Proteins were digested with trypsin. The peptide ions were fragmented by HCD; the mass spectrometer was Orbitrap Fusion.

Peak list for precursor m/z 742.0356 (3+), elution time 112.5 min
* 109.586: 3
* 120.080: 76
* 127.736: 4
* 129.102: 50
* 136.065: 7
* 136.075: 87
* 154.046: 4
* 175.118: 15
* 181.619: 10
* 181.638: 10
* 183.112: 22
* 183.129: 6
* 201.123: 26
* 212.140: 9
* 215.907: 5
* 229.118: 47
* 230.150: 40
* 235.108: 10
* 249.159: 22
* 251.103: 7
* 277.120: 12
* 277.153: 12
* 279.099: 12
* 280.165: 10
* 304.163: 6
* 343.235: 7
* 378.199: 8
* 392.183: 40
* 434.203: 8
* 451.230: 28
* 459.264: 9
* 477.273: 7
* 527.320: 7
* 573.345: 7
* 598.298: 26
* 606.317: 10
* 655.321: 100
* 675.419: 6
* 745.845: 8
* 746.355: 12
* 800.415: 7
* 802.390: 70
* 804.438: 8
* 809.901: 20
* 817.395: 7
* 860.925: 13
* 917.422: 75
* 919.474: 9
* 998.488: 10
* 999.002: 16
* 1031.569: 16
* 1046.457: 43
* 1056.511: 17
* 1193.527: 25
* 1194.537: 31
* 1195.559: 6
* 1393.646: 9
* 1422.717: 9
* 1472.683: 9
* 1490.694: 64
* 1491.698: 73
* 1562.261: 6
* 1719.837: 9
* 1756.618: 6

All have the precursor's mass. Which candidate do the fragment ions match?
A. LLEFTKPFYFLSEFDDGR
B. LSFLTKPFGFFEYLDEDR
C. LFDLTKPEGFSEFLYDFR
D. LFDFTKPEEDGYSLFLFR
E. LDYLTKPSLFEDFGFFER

Chosen: E (LDYLTKPSLFEDFGFFER). Matched b and y fragment ions: 1 for A, 2 for B, 1 for C, 2 for D and 20 for E.

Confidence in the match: confident, 99%
Matched peaks: 120.08 -> Imm-F | 136.08 -> Imm-Y | 175.12 -> y1 | 201.12 -> a2 | 212.14 -> int. TK-H2O | 229.12 -> b2 | 230.15 -> int. TK | 249.16 -> int. YL-CO | 251.10 -> int. DY-CO | 277.12 -> int. FE | 277.15 -> int. YL | 279.10 -> int. DY | 304.16 -> y2 | 343.24 -> int. LTK | 392.18 -> b3 | 434.20 -> y3-NH3 | 451.23 -> y3 | 598.30 -> y4 | 606.32 -> b5 | 655.32 -> y5 | 745.85 -> y12++ | 802.39 -> y6 | 809.90 -> y13++ | 917.42 -> y7 | 998.49 -> y16++ | 1031.57 -> b9 | 1046.46 -> y8 | 1193.53 -> y9 | 1194.54 -> y9 13C | 1393.65 -> y11 | 1422.72 -> b12 | 1472.68 -> y12-H2O | 1490.69 -> y12 | 1491.70 -> y12 13C | 1719.84 -> y14